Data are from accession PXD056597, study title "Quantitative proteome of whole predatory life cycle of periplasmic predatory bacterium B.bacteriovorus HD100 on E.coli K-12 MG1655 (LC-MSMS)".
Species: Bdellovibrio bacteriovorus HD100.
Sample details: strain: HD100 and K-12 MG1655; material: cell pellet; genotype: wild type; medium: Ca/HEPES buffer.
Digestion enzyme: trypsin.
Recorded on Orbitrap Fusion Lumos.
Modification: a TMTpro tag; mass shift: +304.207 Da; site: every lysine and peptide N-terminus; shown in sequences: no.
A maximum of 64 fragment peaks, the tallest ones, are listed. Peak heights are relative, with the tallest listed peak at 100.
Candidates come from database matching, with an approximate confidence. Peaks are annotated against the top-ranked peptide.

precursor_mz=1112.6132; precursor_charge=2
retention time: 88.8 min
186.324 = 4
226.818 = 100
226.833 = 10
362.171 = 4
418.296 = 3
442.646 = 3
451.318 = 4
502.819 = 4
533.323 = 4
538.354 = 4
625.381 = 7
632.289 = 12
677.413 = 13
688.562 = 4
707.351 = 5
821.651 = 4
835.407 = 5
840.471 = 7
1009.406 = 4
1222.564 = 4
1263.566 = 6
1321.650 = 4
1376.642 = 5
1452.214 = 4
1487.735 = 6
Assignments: y3 = 677.413, b7 = 1222.564, b2 = 533.323, y1 = 451.318, b1 = 418.296
Sequence: LDQWDEMVLLPEK (fairly high)
Elemental formula: C89[13C]14H164N18[15N]4O29S | Precursor error: +0.5 ppm | Share of listed intensity explained: 12% | Bonds covered: 5 of 12 | Source protein: 6-carboxy-5,6,7,8-tetrahydropterin synthase (Bd1864, Q6MLZ0) | Protein positions: 65-77 | Measured neutral mass: 2223.212 Da | Order not shown by the fragments: Q3-M7, V8-L10, P11-E12